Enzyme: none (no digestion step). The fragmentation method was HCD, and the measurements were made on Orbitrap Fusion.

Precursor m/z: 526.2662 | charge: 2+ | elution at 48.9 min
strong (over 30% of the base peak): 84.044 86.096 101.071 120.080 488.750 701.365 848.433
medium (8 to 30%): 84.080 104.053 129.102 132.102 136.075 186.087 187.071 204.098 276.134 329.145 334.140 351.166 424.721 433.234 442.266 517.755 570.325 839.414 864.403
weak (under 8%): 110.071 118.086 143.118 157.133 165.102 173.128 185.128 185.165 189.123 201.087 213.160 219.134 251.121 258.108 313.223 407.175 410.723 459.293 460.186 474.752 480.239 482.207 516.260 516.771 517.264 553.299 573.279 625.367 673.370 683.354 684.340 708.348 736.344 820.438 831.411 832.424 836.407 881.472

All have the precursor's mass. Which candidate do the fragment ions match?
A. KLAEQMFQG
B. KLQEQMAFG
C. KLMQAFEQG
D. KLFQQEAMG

The answer is KLAEQMFQG, option A.

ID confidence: 0.99
Annotation:
| m/z | ion |
|---|---|
| 84.044 | imm. E-H2O |
| 84.080 | imm. K-NH3 |
| 86.096 | imm. L/I |
| 101.071 | imm. Q |
| 104.053 | imm. M |
| 120.080 | imm. F |
| 157.133 | int(LA-CO) |
| 185.128 | int(LA) |
| 186.087 | y2-H2O |
| 187.071 | y2-NH3 |
| 201.087 | int(AE) |
| 204.098 | y2 |
| 258.108 | int(EQ) |
| 276.134 | int(FQ) |
| 313.223 | b3 |
| 329.145 | int(AEQ) |
| 334.140 | y3-NH3 |
| 351.166 | y3 |
| 407.175 | int(QMF) |
| 424.721 | b7 2+ |
| 442.266 | b4 |
| 460.186 | int(AEQM) |
| 480.239 | b8-NH3 2+ |
| 482.207 | y4 |
| 488.750 | b8 2+ |
| 517.264 | precursor-H2O 2+ |
| 517.755 | precursor-NH3 2+ |
| 553.299 | b5-NH3 |
| 570.325 | b5 |
| 673.370 | a6 |
| 683.354 | b6-H2O |
| 684.340 | b6-NH3 |
| 701.365 | b6 |
| 820.438 | a7 |
| 831.411 | b7-NH3 |
| 848.433 | b7 |
Probably mixed in: RMVEGYQGL (2+, m/z 526.76): y1 132.102, y2 189.123, b4 516.260, b5 573.279, b6 736.344, b7 864.403